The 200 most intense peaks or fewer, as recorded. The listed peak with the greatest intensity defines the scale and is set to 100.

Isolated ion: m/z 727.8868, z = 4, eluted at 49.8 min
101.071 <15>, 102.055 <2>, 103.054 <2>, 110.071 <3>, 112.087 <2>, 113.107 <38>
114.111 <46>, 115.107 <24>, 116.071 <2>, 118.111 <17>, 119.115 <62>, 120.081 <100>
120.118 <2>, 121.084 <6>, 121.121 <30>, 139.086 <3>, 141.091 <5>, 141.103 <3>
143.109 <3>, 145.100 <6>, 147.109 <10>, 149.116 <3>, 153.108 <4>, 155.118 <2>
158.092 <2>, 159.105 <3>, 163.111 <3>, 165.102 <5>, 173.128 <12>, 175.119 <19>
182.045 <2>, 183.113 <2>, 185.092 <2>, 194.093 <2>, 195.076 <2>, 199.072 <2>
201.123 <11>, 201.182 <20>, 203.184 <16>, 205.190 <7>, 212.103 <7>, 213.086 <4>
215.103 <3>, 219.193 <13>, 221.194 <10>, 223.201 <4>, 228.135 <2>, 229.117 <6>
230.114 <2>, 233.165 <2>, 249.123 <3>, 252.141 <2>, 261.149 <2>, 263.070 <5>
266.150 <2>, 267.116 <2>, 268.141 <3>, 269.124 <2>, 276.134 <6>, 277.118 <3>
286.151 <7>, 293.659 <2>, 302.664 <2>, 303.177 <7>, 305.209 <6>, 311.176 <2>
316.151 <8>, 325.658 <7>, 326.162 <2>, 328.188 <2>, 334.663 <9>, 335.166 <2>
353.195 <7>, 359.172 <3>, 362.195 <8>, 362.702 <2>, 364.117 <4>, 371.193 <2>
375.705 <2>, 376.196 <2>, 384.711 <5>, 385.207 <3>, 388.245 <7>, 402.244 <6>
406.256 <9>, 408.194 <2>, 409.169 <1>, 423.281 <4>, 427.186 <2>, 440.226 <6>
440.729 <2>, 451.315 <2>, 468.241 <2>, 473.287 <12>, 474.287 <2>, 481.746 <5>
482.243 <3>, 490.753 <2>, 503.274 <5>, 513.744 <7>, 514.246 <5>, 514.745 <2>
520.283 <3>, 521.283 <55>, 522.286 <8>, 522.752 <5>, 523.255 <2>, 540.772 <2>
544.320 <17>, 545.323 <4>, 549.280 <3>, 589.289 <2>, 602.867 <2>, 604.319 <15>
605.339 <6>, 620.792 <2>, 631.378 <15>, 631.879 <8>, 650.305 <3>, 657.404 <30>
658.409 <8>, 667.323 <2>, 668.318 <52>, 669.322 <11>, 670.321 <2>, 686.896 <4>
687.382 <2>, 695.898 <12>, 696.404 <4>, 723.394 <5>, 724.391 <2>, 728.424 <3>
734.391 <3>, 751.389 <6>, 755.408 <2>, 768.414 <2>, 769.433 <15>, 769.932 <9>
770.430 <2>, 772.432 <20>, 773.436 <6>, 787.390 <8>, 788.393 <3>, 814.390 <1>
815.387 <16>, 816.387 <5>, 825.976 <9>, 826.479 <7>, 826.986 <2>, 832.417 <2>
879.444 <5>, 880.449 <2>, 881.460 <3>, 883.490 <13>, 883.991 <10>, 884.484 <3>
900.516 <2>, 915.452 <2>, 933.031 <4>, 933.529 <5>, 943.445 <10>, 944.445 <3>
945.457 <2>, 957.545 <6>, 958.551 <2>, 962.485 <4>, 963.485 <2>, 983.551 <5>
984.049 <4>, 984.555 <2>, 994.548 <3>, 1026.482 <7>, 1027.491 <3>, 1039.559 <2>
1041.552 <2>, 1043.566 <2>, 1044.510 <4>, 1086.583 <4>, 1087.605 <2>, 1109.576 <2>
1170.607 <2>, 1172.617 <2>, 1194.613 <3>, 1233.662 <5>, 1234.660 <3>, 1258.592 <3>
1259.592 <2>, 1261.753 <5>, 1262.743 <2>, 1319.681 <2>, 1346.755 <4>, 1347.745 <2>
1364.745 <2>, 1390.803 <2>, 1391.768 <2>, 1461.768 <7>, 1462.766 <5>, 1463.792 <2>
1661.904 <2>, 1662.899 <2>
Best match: (+304.21)-TDM(+15.99)FQTVDLFEGK(+304.21)DLAAVQR - 0.99
PTMs: an iTRAQ 8-plex tag on the N-terminus, oxidation on M3 and an iTRAQ 8-plex tag on K13
Calculated monoisotopic mass: 2907.5262 Da
Precursor mass error: -2.8 ppm
Matched intensity: 62%
Bond coverage: 19 of 19
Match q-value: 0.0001
Measured neutral mass: 2907.518 Da
Order taken from the database: none
Peak annotations: 101.07 imm. Q, 102.06 imm. E, 112.09 imm. R-NH3, 113.11 tag reporter, 114.11 tag reporter, 115.11 tag reporter, 118.11 tag reporter, 119.12 tag reporter, 120.12 tag reporter, 121.12 tag reporter, 158.09 y1-NH3, 173.13 int(TV-CO), 175.12 y1, 183.11 int(TV-H2O), 201.12 int(TV), 212.10 int(QT-H2O), 215.10 int(VD), 228.14 int(VQ), 229.12 int(DL), 230.11 int(QT), 249.12 int(FE-CO), 263.07 int(DM(+15.99)), 276.13 int(FQ), 277.12 int(FE), 286.15 y2-NH3, 303.18 y2, 316.15 int(TVD), 328.19 int(VDL), 371.19 int(DLAA), 402.24 y3, 406.26 b1, 473.29 y4, 474.29 y4+i, 503.27 b2-H2O, 521.28 b2, 522.29 b2+i, 544.32 y5, 545.32 y5+i, 602.87 y8^2, 604.32 b3-CH4SO, 631.38 y9^2, 631.88 y9^2+i, 650.31 b3-H2O, 657.40 y6, 658.41 y6+i, 668.32 b3, 669.32 b3+i, 670.32 b3+2i, 686.90 y10-H2O^2, 687.38 y10-NH3^2, 695.90 y10^2, 696.40 y10^2+i, 723.39 p-H2O^4, 751.39 b4-CH4SO, 755.41 y7-NH3, 769.43 y11^2, 769.93 y11^2+i, 770.43 y11^2+2i, 772.43 y7, 773.44 y7+i, 787.39 a4, 788.39 a4+i, 815.39 b4, 816.39 b4+i, 825.98 y12^2, 826.48 y12^2+i, 826.99 y12^2+2i, 883.49 y13^2, 883.99 y13^2+i, 915.45 a5, 933.03 y14^2, 933.53 y14^2+i, 943.45 b5, 944.45 b5+i, 983.55 y15^2, 984.05 y15^2+i, 984.56 y15^2+2i, 1026.48 b6-H2O, 1027.49 b6-H2O+i, 1044.51 b6, 1194.61 y18^2, 1258.59 b8, 1259.59 b8+i, 1261.75 y9, 1390.80 y10

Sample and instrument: The sample material stems from Capra hircus. Conditions of this sample: strain: Anhui white goat; material: ovary; itraq mix: prepubertal and pubertal ovaries. The peptides result from digestion with trypsin. Spectra were acquired on Q Exactive HF.